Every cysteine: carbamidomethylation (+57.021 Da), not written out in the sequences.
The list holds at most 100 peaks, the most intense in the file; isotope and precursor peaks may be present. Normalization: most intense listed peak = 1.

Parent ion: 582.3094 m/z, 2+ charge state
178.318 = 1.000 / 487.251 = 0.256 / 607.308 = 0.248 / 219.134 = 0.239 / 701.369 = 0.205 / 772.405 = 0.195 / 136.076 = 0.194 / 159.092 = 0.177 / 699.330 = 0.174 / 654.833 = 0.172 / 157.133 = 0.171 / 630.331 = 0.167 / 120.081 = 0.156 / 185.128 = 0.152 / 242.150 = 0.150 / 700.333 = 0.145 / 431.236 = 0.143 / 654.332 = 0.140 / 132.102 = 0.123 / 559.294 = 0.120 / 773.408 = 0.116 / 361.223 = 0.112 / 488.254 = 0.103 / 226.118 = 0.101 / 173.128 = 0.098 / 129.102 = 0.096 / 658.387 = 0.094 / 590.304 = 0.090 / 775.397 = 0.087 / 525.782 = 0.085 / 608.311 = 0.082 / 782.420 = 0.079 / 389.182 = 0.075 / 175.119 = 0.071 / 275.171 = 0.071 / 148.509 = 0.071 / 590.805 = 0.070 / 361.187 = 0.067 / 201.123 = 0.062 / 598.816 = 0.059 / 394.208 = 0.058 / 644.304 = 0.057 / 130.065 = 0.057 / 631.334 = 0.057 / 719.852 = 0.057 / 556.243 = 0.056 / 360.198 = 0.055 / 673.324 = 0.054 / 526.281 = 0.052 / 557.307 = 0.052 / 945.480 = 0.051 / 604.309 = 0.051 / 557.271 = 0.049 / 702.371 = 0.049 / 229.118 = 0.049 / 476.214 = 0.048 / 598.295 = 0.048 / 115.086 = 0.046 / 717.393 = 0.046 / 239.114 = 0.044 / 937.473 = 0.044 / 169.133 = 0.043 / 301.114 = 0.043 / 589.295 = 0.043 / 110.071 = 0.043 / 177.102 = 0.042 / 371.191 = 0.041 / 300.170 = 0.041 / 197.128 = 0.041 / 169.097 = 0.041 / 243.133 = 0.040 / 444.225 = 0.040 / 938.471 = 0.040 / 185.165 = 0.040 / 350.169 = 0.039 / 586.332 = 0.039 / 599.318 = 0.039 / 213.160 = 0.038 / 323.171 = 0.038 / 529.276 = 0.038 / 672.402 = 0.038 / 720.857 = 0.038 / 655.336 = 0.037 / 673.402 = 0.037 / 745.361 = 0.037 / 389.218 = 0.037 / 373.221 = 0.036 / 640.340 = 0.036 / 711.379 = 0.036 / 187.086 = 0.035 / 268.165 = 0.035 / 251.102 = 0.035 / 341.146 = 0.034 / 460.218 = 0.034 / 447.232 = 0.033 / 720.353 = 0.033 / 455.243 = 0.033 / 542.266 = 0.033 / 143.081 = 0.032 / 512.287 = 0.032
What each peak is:
132.102  y1 +I
219.134  y2 +S
607.308  y6
775.397  y8 +PA
185.128  b2 +AL
242.150  b3 +G
389.218  b4 +F
557.307  b6 +PA
711.379  b8 +PG
782.420  b9 +A
945.480  b10 +Y
201.123  y2-H2O
589.295  y6-H2O
157.133  a2
361.223  a4
226.118  int(APG)
323.171  int(PAPG)
389.182  int(PGAY)
394.208  int(PAPGA)
476.214  int(PGAYS)
557.271  int(PAPGAY)
120.081  F immonium
136.076  Y immonium
608.311  y6 isotope
Peptide candidates:
1. ALGFPAPGAYSI, 99%
Mods: none; Molecular formula: C56H82N12O15; Monoisotopic mass: 1162.6023 Da; Precursor error: +1.7 ppm; Matched intensity: 29%; Bond coverage: 8 of 11; Precursor neutral mass: 1162.604 Da; Cleavage: one end was not made by the enzyme; Residues whose order the peaks leave open: A1-L2, P5-A6, P7-G8

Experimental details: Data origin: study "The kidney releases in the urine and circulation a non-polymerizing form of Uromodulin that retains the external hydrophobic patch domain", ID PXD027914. Recorded for this sample: organism: Homo sapiens; method: Orbitrap Fusion Lumos, trypsin digest, EThcD. Cleaved with trypsin. Fragmented by HCD.